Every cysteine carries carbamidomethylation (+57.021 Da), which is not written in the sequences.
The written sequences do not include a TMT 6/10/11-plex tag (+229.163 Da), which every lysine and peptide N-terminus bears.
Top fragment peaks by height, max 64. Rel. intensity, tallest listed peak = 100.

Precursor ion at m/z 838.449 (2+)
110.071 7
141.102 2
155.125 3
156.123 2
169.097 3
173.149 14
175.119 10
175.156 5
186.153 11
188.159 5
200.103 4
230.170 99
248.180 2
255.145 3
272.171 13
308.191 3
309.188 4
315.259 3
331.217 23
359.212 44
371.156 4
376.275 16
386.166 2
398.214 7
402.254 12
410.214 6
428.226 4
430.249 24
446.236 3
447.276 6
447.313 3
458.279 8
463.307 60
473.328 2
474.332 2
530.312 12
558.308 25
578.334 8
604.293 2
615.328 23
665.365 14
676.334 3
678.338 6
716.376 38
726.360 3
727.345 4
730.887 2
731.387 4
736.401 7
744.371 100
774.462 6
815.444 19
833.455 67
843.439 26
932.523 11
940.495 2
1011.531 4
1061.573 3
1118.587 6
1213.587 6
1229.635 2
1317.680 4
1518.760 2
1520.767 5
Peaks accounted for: {"y1 +K": 376.275, "y2 +S": 463.307, "y3 +D": 578.334, "y4 +S": 665.365, "y5 +A": 736.401, "y6 +P": 833.455, "y7 +V": 932.523, "y8 +E": 1061.573, "y9 +G": 1118.587, "y11 +AQ": 1317.680, "b1 +E": 359.212, "b2 +A": 430.249, "b3 +Q": 558.308, "b4 +G": 615.328, "b5 +E": 744.371, "b6 +V": 843.439, "b7 +P": 940.495, "b8 +A": 1011.531, "b10 +SD": 1213.587, "y6-18": 815.444, "b5-18": 726.360, "b5-17": 727.345, "a1": 331.217, "a2": 402.254, "a3": 530.312, "a5": 716.376, "internal PA-28": 141.102, "internal PA": 169.097, "internal AQ": 200.103, "internal PASD": 371.156, "internal AQGE": 386.166, "cleaved tag": 230.170}
ID: EAQGEVPASDSK (0.99)
Modifications: only the fixed ones
Monoisotopic mass: 1674.8830 Da
Explained intensity: 81%
Backbone bonds with an ion: 11 of 11
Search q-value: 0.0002
Neutral mass: 1674.883 Da
Order not shown by the fragments: none

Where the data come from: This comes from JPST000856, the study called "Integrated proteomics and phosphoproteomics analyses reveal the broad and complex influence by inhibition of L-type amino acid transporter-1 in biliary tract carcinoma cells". Sample species: Homo sapiens. Conditions of this sample: strain: KKU-055; material: biliary tract cancer cells; extract: whole proteome. The proteins had been digested by trypsin. MS used: Q Exactive.